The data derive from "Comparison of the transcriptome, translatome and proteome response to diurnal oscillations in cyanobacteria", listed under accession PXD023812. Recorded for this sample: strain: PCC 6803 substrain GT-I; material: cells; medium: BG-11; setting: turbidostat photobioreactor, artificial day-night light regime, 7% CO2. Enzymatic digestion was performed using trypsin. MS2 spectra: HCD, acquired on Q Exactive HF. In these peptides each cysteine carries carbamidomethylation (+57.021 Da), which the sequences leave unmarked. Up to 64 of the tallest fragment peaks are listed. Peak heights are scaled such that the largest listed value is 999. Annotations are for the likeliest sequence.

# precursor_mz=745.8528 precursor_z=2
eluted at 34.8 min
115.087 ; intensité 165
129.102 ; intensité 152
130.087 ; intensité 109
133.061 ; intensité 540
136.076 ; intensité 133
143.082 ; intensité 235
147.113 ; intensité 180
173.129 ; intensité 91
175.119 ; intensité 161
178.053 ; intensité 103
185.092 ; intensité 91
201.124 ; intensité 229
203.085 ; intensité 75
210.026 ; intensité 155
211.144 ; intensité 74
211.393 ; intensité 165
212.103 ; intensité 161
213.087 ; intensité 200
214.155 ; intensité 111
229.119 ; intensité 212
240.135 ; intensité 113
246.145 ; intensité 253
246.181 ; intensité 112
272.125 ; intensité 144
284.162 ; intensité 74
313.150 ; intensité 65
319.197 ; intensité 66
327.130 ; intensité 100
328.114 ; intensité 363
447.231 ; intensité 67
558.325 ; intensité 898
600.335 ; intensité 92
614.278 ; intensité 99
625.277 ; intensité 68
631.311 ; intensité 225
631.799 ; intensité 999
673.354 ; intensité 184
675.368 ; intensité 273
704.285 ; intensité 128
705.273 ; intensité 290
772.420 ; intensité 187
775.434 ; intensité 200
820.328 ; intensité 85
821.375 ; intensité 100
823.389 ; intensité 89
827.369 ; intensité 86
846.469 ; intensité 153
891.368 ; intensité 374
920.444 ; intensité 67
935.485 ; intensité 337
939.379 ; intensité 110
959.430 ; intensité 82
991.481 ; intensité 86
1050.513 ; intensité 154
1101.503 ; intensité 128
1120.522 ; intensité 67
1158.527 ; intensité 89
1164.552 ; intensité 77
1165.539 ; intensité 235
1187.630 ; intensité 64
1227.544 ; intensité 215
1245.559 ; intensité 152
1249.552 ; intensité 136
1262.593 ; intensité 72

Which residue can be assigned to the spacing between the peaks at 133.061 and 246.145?
The two peaks differ by 113.084; this matches leucine or isoleucine (L/I), residue mass 113.084.

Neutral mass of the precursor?
Multiplying (m/z − 1.00728) by 2 gives a neutral mass of 1489.691 Da.

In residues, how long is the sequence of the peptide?
Its length is 14 residues.

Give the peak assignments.
133.061 is y1+ +N | 246.145 is y2+ +L | 600.335 is y6+ | 143.082 is b2+ +AA | 272.125 is b3+ +E | 820.328 is b7+ | 891.368 is b8+ +A | 1101.503 is b10+ +PL | 1158.527 is b11+ +G | 1245.559 is b12+ +S | 229.119 is y2-NH3+ | 827.369 is b8-CH4SO+ | 1227.544 is b12-H2O+ | 614.278 is b12-H2O++ | 115.087 is a2+ | 136.076 is immonium Y

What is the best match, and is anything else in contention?
AAEYM[Oxidation]THAPLGSLN
Estimated confidence: 0.99
Also possible: -

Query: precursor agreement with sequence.
The calculated m/z equals 745.8508; accordingly, the error equals +2.6 ppm.

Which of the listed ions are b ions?
b2, b3, b7, b8, b10, b11 and b12.